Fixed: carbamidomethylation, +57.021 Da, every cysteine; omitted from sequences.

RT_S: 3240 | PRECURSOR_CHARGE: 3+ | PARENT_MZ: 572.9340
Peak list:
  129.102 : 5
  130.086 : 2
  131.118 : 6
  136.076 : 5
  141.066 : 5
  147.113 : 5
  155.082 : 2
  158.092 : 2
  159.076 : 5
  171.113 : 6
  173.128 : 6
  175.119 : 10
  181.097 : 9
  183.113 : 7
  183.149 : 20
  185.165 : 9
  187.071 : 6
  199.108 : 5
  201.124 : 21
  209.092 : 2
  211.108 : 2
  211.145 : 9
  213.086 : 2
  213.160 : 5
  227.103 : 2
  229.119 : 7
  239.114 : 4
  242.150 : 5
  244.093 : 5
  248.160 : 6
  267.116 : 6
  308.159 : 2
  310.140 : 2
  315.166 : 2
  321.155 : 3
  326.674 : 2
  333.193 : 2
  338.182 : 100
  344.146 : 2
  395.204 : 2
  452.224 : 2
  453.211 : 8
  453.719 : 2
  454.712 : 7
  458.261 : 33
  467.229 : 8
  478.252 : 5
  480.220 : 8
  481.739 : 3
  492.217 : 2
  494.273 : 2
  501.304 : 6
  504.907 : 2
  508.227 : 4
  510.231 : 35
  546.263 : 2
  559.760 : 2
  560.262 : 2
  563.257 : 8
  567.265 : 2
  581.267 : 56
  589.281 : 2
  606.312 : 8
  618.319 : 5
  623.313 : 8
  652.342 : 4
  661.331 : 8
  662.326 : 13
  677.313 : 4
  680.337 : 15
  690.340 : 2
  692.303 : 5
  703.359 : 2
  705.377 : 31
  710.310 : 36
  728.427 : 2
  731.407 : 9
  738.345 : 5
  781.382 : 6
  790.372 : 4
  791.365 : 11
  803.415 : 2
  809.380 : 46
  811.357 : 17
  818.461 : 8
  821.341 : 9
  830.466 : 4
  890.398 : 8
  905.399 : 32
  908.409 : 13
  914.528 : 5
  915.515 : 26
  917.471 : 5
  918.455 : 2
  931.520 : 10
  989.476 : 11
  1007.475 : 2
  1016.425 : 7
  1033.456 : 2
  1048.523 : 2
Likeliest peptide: ADGVHTVEPTEAGDYR
Confidence: 99%
Modified residues: none
Chemical formula: C72H109N21O28
Calculated monoisotopic mass: 1715.7751 Da
Intensity explained: 59%
Backbone bonds with an ion: 12 of 15
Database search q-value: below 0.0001
Protein match: Transmembrane emp24 domain-containing protein 1 (Tmed1, Q3V009)
Residues: 89-104
Residues the ladder does not order: A1-D2, V4-H5, E11-A12
Annotated peaks: 136.076 (imm(Y)), 158.092 (y1-NH3), 159.076 (a2), 171.113 (internal-PT-CO), 173.128 (internal-TV-CO), 175.119 (y1), 181.097 (internal-PT-H2O), 183.113 (internal-TV-H2O), 187.071 (b2), 199.108 (internal-PT), 201.124 (internal-TV), 209.092 (internal-EP-H2O), 211.108 (internal-VE-H2O), 227.103 (internal-EP), 229.119 (internal-VE), 239.114 (internal-HT), 244.093 (b3), 321.155 (y2-NH3), 338.182 (y2), 395.204 (internal-GVHT), 452.224 (a5), 453.211 (y3), 453.719 (b9 2+), 454.712 (y8 2+), 480.220 (b5), 492.217 (y4-H2O), 510.231 (y4), 559.760 (b11-H2O 2+), 560.262 (b11-H2O 2+ isotope), 563.257 (b6-H2O), 581.267 (b6), 652.342 (a7), 662.326 (b7-H2O), 680.337 (b7), 692.303 (y6-H2O), 710.310 (y6), 781.382 (a8), 791.365 (b8-H2O), 809.380 (b8), 811.357 (y7), 890.398 (y8-H2O), 908.409 (y8), 989.476 (b10-H2O), 1007.475 (b10)
Likely co-fragmented peptide: LQDEGPSSWK (2+), giving 147.113 (y1), 242.150 (b2), 333.193 (y2), 661.331 (y6), 790.372 (y7), 905.399 (y8), 1033.456 (y9)

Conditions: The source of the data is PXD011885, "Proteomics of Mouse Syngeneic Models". The sample was sourced from Mus musculus. Conditions of this sample: strain: LLCsr; tumor type: lung cancer; extract: membrane-enriched fraction. For digestion, trypsin was used. Tandem mass spectra were obtained on Q Exactive by means of HCD fragmentation.